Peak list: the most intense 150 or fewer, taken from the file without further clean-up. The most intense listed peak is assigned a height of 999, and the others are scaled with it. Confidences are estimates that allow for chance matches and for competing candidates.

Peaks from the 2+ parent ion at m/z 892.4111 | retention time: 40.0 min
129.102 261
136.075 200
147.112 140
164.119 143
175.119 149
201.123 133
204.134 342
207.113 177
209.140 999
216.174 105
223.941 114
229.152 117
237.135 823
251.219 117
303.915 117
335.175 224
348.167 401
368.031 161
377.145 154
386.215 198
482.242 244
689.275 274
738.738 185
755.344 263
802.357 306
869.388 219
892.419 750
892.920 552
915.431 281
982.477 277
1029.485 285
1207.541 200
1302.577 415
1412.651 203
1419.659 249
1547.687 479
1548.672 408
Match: HVEC[Carbamidomethyl]YILNTGDFMGK
Confidence: 0.99
PTMs: carbamidomethylation on C4
Chemical formula: C78H118N20O24S2
Monoisotopic mass: 1782.8069 Da
Precursor error: +0.4 ppm
Intensity explained: 60%
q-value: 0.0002
Source protein: phosphoenolpyruvate carboxykinase (ATP) (ANACAC_02536, B0MFK0)
Ions assigned:
y1 147.11
y2 204.13
y3 335.18
y4 482.24
y7 755.34
y8 869.39
y9 982.48
y13 1547.69
b2 237.14
b5 689.28
b6 802.36
b7 915.43
b8 1029.49
b11 1302.58
y1-18 129.10
b3-18 348.17
a2 209.14
Y immonium 136.08

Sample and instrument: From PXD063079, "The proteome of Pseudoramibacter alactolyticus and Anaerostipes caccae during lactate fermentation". The study covers Anaerostipes caccae and Pseudoramibacter alactolyticus. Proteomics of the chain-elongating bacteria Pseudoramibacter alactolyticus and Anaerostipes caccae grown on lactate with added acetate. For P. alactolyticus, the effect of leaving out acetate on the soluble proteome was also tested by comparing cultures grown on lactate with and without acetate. Sample details: material: cells; time: mid-exponential phase. Digestion enzyme: trypsin. The fragmentation method was HCD, and the measurements were made on Q Exactive.